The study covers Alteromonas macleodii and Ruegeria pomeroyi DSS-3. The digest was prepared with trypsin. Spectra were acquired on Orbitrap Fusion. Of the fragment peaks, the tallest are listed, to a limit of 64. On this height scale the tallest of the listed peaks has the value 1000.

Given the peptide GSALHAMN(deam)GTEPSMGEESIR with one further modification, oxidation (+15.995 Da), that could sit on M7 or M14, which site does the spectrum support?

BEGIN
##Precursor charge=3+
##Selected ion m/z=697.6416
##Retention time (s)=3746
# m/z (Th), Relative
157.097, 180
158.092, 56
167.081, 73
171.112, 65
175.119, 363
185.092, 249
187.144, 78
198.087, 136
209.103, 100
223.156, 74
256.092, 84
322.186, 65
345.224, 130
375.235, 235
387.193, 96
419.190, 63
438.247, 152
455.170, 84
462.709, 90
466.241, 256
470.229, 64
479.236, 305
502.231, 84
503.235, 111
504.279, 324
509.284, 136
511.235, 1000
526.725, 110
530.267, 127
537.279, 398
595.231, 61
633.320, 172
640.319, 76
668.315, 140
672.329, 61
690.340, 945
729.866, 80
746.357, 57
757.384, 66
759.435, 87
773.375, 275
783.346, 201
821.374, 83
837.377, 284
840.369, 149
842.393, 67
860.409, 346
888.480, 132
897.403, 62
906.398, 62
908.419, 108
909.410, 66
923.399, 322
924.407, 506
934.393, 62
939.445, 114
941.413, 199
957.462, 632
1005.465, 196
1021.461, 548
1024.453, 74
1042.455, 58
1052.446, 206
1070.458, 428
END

The site that agrees with y9++ at 511.235, y8 at 924.407 and y9 at 1021.461 is M14 and not M7. M14 carries the modification: GSALHAMN(deam)GTEPSM(ox)GEESIR.

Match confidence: very high, 99%
Ion assignments:
511.235 y9++
690.340 y6
957.462 y9-CH4SO
1021.461 y9
924.407 y8
1070.458 b11
537.279 b6
175.119 y1
860.409 y8-CH4SO
504.279 y4
923.399 b10-H2O
479.236 y9-CH4SO++
837.377 y7
773.375 y7-CH4SO
466.241 b5
185.092 internal PS
375.235 y3
1052.446 b11-H2O
783.346 b8
941.413 b10
157.097 internal PS-CO
633.320 y5
438.247 a5
840.369 b9
668.315 b7
509.284 a6
198.087 b3-H2O
526.725 b11-H2O++
209.103 internal HA
387.193 y7-CH4SO++
462.709 y8++
455.170 internal HAMN(deam)
502.231 y9-H2O++
640.319 a7
167.081 internal PS-H2O
322.186 internal ALH
419.190 y7++
906.398 y8-H2O
672.329 y6-H2O
1042.455 a11
158.092 y1-NH3